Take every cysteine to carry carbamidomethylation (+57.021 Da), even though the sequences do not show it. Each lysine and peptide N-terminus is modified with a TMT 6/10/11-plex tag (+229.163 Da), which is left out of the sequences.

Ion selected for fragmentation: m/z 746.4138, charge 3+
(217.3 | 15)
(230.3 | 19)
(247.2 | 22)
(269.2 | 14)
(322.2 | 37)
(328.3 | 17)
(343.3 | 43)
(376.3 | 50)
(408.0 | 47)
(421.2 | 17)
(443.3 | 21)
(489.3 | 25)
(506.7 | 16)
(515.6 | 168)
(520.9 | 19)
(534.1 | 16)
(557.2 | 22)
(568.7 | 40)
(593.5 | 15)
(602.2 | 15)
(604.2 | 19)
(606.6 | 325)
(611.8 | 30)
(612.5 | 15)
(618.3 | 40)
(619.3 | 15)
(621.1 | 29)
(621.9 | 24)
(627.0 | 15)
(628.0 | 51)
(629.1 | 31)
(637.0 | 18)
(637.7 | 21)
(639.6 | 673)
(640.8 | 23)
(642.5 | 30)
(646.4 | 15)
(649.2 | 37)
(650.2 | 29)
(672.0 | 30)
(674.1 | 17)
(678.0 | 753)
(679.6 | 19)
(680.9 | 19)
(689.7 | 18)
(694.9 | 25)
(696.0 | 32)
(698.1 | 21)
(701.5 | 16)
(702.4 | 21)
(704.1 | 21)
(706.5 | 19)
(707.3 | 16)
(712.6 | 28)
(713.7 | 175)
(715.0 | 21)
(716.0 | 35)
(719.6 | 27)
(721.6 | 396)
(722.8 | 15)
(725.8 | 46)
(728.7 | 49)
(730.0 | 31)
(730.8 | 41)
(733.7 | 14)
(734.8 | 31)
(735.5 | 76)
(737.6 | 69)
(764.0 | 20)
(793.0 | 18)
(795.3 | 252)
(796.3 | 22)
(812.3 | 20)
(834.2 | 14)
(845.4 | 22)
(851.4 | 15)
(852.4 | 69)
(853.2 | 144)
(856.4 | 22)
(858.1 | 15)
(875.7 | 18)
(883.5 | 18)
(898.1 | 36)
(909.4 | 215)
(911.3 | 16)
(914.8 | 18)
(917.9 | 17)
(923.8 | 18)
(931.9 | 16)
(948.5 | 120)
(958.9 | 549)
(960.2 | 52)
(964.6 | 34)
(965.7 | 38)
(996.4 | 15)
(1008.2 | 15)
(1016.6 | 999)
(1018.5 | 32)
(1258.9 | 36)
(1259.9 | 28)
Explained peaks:
mz,ion
322.2,y3 +DMG
649.2,y6 +DLV
812.3,y7 +Y
948.5,y15++
343.3,b1 +I
678.0,b8++
713.7,b9++ +A
795.3,b10++ +Y
909.4,b12++ +DL
958.9,b13++ +V
Candidate: INKPTTQIAYDLVDMG, 0.99
Theoretical neutral mass: 2236.2179 Da
Precursor error: +0.7 ppm
Bonds covered: 6 of 15
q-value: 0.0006
Taxon: Paratrimastix pyriformis
Neutral mass: 2236.220 Da

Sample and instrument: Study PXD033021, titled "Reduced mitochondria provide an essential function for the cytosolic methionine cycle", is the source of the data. Sample source (organism): Paratrimastix pyriformis. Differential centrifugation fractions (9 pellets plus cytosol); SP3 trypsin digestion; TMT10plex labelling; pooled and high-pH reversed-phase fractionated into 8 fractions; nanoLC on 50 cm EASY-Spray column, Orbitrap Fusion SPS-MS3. Conditions of this sample: material: cells; tmt channels: differential centrifugation subcellular fractions (LOPIT). Proteolytic enzyme: trypsin. Which instrument and fragmentation? Orbitrap Fusion and CID. Low-resolution MS/MS; allow 0.5 m/z on fragment masses.